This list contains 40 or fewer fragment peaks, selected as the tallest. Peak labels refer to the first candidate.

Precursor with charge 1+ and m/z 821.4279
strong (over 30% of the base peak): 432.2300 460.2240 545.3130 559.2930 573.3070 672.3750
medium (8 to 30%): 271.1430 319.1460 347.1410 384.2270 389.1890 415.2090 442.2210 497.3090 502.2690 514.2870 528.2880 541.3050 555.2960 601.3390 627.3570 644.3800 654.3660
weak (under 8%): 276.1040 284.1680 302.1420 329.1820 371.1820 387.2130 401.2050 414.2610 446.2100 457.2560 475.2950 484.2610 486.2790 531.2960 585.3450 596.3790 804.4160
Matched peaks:
276.1040,int(SGM)
319.1460,a4
347.1410,b4
389.1890,int(SGMI)
432.2300,a5
460.2240,b5
475.2950,y4
545.3130,a6
555.2960,b6-H2O
573.3070,b6
644.3800,a7
654.3660,b7-H2O
672.3750,b7
Peptide: ASGMILVM - confident
Molecular formula: C35H64N8O10S2; Calculated monoisotopic mass: 820.4187 Da; Precursor error: +2.4 ppm; Cleavages seen: 4 of 7; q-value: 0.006; Protein: Dolichyl-diphosphooligosaccharide--protein glycosyltransferase subunit STT3A (STT3A, P46977); Taxon: Homo sapiens

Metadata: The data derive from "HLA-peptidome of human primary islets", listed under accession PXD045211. Sample: Homo sapiens. Experimental condition: material: pancreatic islets; clinical group: non-diabetic donor; treatment: none (untreated); extract: HLA class I-bound peptides (W6/32 immunoprecipitation). No digest: the peptides were measured without adding a protease. Acquisition instrument: timsTOF SCP.